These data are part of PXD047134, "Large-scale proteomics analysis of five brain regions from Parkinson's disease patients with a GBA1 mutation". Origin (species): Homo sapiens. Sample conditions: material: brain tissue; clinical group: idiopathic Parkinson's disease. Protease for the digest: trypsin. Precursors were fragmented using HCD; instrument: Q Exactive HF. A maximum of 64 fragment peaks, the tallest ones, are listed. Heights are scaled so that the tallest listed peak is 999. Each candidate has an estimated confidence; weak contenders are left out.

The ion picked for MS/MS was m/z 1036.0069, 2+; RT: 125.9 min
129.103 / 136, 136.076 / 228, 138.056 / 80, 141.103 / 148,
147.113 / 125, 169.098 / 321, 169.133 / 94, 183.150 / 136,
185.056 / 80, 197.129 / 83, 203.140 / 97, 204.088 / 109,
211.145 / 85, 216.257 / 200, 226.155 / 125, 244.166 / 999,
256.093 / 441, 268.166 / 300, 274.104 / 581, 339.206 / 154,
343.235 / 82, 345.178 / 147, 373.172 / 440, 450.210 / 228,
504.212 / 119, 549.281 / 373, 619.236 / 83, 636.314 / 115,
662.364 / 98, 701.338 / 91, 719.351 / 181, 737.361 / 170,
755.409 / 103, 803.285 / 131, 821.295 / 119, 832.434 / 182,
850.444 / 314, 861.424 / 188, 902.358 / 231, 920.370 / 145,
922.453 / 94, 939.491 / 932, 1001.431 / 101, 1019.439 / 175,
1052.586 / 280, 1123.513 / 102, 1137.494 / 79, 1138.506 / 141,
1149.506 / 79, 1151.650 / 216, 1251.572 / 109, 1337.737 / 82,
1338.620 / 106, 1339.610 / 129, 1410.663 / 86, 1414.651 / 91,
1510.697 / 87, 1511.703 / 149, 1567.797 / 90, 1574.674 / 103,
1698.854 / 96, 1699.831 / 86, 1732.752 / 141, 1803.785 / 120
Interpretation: DSAVMDDSVVIPSHQVSTLA (99%)
Modifications: none | Chemical formula: C87H143N23O33S | Calculated monoisotopic mass: 2069.9939 Da | Precursor error: +2.6 ppm | Matched intensity: 47% | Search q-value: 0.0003 | Protein: Ankyrin-2 (ANK2, Q01484) | Position in protein: 918-937 | Organism: Homo sapiens | Neutral mass: 2069.999 Da | Order not shown by the fragments: D1-A3, P12-S13, H14-T18, L19-A20
Peak identities:
mz,ion
185.06,b2-H2O
203.14,y2
256.09,b3-H2O
274.10,b3
345.18,a4
373.17,b4
450.21,int PSHQ
504.21,b5
549.28,int PSHQV
619.24,b6
636.31,int PSHQVS
755.41,y7
803.29,b8-H2O
821.30,b8
902.36,b9-H2O
920.37,b9
922.45,y9-NH3
939.49,y9
1001.43,b10-H2O
1019.44,b10
1052.59,y10
1151.65,y11
1337.74,y13
1567.80,y15
1698.85,y16